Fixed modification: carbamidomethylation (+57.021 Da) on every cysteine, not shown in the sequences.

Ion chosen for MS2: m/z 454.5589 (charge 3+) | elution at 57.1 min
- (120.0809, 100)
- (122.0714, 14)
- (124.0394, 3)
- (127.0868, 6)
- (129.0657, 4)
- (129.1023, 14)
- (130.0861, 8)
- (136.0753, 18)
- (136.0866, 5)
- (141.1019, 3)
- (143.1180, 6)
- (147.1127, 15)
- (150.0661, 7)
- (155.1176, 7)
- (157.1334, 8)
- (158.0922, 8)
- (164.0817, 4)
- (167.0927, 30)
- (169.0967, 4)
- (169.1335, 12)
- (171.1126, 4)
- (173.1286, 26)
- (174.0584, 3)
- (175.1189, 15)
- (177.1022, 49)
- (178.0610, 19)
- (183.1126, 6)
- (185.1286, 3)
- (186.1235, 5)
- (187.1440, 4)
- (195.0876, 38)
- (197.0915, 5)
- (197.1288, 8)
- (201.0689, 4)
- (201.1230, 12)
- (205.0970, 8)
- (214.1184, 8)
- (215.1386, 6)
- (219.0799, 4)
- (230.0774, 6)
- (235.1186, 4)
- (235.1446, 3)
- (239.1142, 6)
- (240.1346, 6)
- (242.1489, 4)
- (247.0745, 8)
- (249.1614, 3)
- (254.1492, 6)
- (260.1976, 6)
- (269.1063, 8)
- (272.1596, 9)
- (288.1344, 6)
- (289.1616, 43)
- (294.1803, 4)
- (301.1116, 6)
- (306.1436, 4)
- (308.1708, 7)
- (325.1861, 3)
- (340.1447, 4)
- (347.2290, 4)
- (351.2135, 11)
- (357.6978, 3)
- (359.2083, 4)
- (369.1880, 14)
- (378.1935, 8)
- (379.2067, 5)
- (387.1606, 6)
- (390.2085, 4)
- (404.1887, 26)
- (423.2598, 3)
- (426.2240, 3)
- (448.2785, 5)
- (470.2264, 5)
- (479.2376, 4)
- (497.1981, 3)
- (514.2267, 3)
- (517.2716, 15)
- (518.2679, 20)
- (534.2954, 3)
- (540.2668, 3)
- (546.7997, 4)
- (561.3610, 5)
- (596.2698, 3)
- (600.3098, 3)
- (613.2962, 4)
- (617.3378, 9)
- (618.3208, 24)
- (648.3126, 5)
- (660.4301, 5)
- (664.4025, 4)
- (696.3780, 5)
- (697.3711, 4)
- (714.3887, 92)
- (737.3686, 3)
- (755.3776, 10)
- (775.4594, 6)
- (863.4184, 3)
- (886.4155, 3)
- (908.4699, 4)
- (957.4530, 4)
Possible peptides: {"GFTVAMHTLDGGR": 0.99}
Modified residues: none | Chemical formula: C58H92N18O18S | Error: -0.7 ppm | Explained intensity: 38% | Bond coverage: 10 of 12 | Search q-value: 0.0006 | Order not fixed by the main ion series: G1-F2
Fragment assignments:
120.0809  immonium F
158.0922  y1-NH3
175.1189  y1
177.1022  a2
205.0970  b2
230.0774  int. DGG
254.1492  int. TVA-H2O
272.1596  int. TVA
288.1344  b3-H2O
289.1616  y3
306.1436  b3
340.1447  int. AMH
369.1880  y7-H2O^2+
378.1935  y7^2+
387.1606  y4-NH3
404.1887  y4
470.2264  y9-H2O^2+
517.2716  y5
600.3098  y6-H2O
618.3208  y6
737.3686  y7-H2O
755.3776  y7
886.4155  y8
957.4530  y9

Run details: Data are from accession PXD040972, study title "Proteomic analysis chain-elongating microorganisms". Experimental condition: organism: Clostridium kluyveri-dominated enrichment culture; material: cell pellet; medium: mineral medium. Protein cleavage by trypsin. Acquired on Q Exactive with HCD.